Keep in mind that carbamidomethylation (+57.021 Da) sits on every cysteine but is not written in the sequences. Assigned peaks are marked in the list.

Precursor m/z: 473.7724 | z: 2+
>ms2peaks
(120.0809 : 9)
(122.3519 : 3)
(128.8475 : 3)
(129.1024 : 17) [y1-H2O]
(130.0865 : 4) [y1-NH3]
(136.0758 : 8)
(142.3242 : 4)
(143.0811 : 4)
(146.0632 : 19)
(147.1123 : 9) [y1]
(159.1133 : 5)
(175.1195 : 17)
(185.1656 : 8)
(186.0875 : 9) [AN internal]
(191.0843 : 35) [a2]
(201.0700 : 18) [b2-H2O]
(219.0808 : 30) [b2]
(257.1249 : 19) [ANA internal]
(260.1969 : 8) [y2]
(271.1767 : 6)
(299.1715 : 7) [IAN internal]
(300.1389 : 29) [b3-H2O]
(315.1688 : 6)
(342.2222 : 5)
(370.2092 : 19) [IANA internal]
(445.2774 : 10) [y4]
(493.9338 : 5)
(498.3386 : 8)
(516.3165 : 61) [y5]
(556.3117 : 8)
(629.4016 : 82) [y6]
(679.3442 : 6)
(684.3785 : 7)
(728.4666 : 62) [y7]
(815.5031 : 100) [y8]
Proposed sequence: MSVIANALK (99%)
Mods: none | Matched intensity: 80% | Bonds covered: 7 of 8 | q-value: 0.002

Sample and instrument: The study's record names Spodoptera frugiperda and Trichoplusia ni. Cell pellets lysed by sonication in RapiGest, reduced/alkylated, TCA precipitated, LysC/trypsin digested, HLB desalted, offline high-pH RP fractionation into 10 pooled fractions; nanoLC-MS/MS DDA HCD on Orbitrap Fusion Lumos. The peptides come from proteins digested with trypsin. Peaks come from MaxQuant's processed lists, in which most multiply charged fragments are given as 1+.